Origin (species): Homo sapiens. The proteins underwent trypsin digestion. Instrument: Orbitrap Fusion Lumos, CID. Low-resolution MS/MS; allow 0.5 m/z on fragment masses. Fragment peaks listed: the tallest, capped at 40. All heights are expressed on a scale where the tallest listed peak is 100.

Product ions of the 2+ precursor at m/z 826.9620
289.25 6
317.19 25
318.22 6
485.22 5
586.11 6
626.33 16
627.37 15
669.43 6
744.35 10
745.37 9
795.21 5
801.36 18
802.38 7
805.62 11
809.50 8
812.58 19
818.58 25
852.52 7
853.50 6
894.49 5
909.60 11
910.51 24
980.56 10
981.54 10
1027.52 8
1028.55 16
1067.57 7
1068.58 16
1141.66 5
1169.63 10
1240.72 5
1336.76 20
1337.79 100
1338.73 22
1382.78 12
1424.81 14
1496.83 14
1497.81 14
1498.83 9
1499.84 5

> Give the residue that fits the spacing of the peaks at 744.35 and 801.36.
They sit 57.01 apart, and that matches glycine (G) (residue mass 57.02).

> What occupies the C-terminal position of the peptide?
Arginine, i.e. R.

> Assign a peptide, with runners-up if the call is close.
(+229.16)-SPATSAGPELAGLPR (99%)

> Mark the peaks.
289.25  a1
317.19  b1
485.22  b3
626.33  y6
744.35  b6
801.36  b7
802.38  b7+i
852.52  y8
909.60  y9
980.56  y10
1027.52  b9
1067.57  y11
1240.72  a12
1336.76  y14